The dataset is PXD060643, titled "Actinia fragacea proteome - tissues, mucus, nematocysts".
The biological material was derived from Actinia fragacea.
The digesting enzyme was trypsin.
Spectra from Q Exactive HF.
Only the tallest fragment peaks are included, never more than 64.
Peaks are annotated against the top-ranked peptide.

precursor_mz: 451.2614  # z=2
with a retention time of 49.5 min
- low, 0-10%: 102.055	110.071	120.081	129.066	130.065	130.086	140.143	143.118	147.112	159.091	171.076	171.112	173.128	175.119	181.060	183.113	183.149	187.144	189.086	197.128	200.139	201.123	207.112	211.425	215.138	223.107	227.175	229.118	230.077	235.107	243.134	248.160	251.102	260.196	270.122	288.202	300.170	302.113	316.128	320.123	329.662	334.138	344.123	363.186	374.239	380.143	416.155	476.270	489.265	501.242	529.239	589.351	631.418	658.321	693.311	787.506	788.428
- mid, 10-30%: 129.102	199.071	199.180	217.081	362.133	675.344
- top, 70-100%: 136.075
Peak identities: 147.112 = y1 +K, 260.196 = y2 +I, 374.239 = y3 +N, 489.265 = y4 +D, 675.344 = y5 +W, 788.428 = y6 +L, 227.175 = b2 +IL, 129.102 = y1-H2O, 130.086 = y1-NH3, 658.321 = y5-NH3, 329.662 = y5-NH3²⁺, 199.180 = a2, 416.155 = internal-WDN, 529.239 = internal-LWDN, 159.091 = immonium W
Proposed peptides:
- ILWDNIK | 99%
PTMs: none; Molecular formula: C43H68N10O11; Calculated mass: 900.5069 Da; Mass error: +1.5 ppm; Bonds covered: 6 of 6; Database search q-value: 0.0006; Observed mass: 900.508 Da; Order taken from the database: none